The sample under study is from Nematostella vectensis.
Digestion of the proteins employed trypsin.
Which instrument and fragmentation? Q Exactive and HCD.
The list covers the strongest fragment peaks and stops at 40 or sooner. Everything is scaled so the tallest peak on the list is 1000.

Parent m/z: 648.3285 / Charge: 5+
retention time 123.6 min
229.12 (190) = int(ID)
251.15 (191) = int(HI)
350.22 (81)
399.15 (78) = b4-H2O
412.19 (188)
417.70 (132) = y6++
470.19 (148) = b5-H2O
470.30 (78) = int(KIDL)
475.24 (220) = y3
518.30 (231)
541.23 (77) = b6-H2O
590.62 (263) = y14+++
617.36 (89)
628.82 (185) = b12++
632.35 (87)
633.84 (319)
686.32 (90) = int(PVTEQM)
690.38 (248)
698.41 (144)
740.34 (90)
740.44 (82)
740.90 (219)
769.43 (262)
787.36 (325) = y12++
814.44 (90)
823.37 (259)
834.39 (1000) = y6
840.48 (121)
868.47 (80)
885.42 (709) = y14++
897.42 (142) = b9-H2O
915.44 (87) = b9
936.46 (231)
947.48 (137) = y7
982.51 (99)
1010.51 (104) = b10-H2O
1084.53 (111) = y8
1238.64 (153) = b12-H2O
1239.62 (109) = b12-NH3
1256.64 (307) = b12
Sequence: ESAEAAKIDLLDLVPVTEQMHIPFDYHR, highly likely, 90%
Monoisotopic mass: 3236.6176 Da
Matched intensity: 62%
Species: Nematostella vectensis
Order not shown by the fragments: E1-D9, L10-D12, L13-V14, P15-V16, T17-M20, P23-D25, Y26-R28